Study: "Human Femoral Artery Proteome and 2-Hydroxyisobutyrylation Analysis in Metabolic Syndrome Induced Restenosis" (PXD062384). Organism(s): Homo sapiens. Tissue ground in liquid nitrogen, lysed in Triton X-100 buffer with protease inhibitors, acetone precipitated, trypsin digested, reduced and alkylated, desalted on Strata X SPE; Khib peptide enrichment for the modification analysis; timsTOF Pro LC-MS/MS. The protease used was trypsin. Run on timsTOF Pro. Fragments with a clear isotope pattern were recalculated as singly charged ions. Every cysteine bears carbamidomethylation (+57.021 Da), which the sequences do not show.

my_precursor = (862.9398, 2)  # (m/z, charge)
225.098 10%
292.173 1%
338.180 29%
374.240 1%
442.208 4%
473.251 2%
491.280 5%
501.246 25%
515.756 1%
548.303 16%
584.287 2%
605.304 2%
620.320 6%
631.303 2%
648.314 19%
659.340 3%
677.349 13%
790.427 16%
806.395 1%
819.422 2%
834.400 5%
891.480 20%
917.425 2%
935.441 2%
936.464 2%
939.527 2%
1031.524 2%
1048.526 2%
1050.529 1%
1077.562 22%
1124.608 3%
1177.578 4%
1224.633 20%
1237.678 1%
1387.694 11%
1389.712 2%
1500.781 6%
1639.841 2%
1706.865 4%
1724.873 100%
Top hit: SHIYFWTLEGGSLSK
Assignment confidence: 0.99
Elemental formula: C81H117N19O23
Calculated monoisotopic mass: 1723.8570 Da
Intensity explained: 91%
Bond coverage: 10 of 14
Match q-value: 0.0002
From protein: Echinoderm microtubule-associated protein-like 2 (EML2, O95834)
Residues: 227-241
Neutral mass: 1723.865 Da
Residues whose order the peaks leave open: G11-K15
Fragment assignments:
225.098 10% <b2>
292.173 1% <none>
338.180 29% <b3>
374.240 1% <none>
442.208 4% <none>
473.251 2% <a4>
491.280 5% <y5>
501.246 25% <b4>
515.756 1% <b8-H2O^2>
548.303 16% <y6>
584.287 2% <none>
605.304 2% <none>
620.320 6% <a5>
631.303 2% <none>
648.314 19% <b5>
659.340 3% <y7-H2O>
677.349 13% <y7>
790.427 16% <y8>
806.395 1% <a6>
819.422 2% <y14^2>
834.400 5% <b6>
891.480 20% <y9>
917.425 2% <b7-H2O>
935.441 2% <b7>
936.464 2% <none>
939.527 2% <none>
1031.524 2% <none>
1048.526 2% <b8>
1050.529 1% <none>
1077.562 22% <y10>
1124.608 3% <none>
1177.578 4% <b9>
1224.633 20% <y11>
1237.678 1% <none>
1387.694 11% <y12>
1389.712 2% <none>
1500.781 6% <y13>
1639.841 2% <none>
1706.865 4% <none>
1724.873 100% <parent>